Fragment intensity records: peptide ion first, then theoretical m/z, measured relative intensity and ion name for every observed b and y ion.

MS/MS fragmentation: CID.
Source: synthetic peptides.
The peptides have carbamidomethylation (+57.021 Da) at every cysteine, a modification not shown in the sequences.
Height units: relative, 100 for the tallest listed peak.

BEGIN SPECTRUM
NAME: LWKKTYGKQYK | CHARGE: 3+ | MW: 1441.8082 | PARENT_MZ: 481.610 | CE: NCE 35
147.113: 3 [y1]
300.171: 20 [b2]
310.176: 3 [y2]
312.179: 2 [y5^2+]
329.208: 2 [b5^2+]
393.711: 7 [y6^2+]
410.739: 3 [b6^2+]
428.266: 4 [b3]
438.235: 15 [y3]
439.250: 24 [b7^2+]
444.235: 39 [y7^2+]
503.298: 7 [b8^2+]
508.282: 31 [y8^2+]
556.361: 7 [b4]
566.330: 5 [y4]
567.327: 7 [b9^2+]
572.330: 100 [y9^2+]
623.351: 12 [y5]
648.859: 28 [b10^2+]
657.408: 50 [b5]
665.369: 50 [y10^2+]
786.414: 6 [y6]
887.462: 11 [y7]
1015.557: 9 [y8]
END SPECTRUM

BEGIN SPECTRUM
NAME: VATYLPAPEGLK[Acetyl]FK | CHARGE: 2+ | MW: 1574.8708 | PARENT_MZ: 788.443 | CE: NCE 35
430.747: 2 [y7^2+]
435.224: 1 [b4]
514.792: 3 [y9^2+]
548.308: 22 [b5]
571.334: 2 [y10^2+]
652.866: 1 [y11^2+]
703.390: 2 [y12^2+]
716.398: 4 [b7]
860.488: 8 [y7]
931.525: 2 [y8]
1028.578: 100 [y9]
1141.662: 7 [y10]
1304.725: 1 [y11]
END SPECTRUM

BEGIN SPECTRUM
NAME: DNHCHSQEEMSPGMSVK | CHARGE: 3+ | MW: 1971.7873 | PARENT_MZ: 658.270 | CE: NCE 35
230.077: 2 [b2]
246.181: 2 [y2]
261.141: 2 [y5^2+]
309.668: 11 [y6^2+]
332.616: 7 [b5^2+]
333.213: 5 [y3]
353.184: 3 [y7^2+]
367.136: 8 [b3]
376.132: 6 [b6^2+]
418.704: 3 [y8^2+]
440.162: 17 [b7^2+]
464.254: 3 [y4]
483.225: 2 [y9^2+]
504.683: 34 [b8^2+]
521.275: 10 [y5]
527.167: 11 [b4]
547.746: 8 [y10^2+]
569.204: 100 [b9^2+]
618.328: 84 [y6]
634.725: 37 [b10^2+]
664.226: 6 [b5]
678.241: 33 [b11^2+]
705.360: 62 [y7]
723.821: 6 [y13^2+]
726.767: 6 [b12^2+]
751.258: 14 [b6]
755.278: 11 [b13^2+]
803.837: 26 [y14^2+]
820.798: 8 [b14^2+]
836.400: 48 [y8]
864.314: 32 [b15^2+]
872.366: 28 [y15^2+]
879.316: 11 [b7]
913.848: 21 [b16^2+]
929.387: 5 [y16^2+]
965.443: 26 [y9]
1008.359: 5 [b8]
1094.486: 18 [y10]
1137.401: 2 [b9]
1222.544: 2 [y11]
1268.442: 1 [b10]
1309.576: 2 [y12]
1355.474: 2 [b11]
END SPECTRUM

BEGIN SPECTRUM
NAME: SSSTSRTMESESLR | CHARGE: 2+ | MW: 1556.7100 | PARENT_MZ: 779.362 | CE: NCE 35
288.203: 2 [y2]
375.235: 36 [y3]
484.211: 2 [b9^2+]
504.278: 12 [y4]
554.774: 7 [y9^2+]
591.310: 89 [y5]
592.248: 20 [b11^2+]
598.290: 9 [y10^2+]
606.284: 15 [b6]
648.814: 12 [y11^2+]
692.330: 19 [y12^2+]
707.332: 4 [b7]
720.352: 22 [y6]
735.846: 15 [y13^2+]
838.372: 9 [b8]
851.393: 30 [y7]
952.440: 60 [y8]
967.415: 100 [b9]
1054.447: 11 [b10]
1183.490: 67 [b11]
1270.522: 22 [b12]
1383.653: 28 [y12]
END SPECTRUM

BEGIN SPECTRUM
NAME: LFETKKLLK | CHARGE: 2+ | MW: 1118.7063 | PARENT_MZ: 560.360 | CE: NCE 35
260.197: 20 [y2]
261.160: 48 [b2]
315.239: 2 [y5^2+]
365.763: 2 [y6^2+]
373.281: 15 [y3]
374.224: 4 [b6^2+]
390.202: 15 [b3]
430.284: 41 [y7^2+]
487.308: 24 [b8^2+]
491.250: 11 [b4]
501.376: 35 [y4]
503.818: 89 [y8^2+]
619.345: 11 [b5]
629.471: 20 [y5]
730.519: 57 [y6]
747.440: 15 [b6]
859.561: 100 [y7]
860.524: 52 [b7]
973.608: 74 [b8]
1006.630: 11 [y8]
END SPECTRUM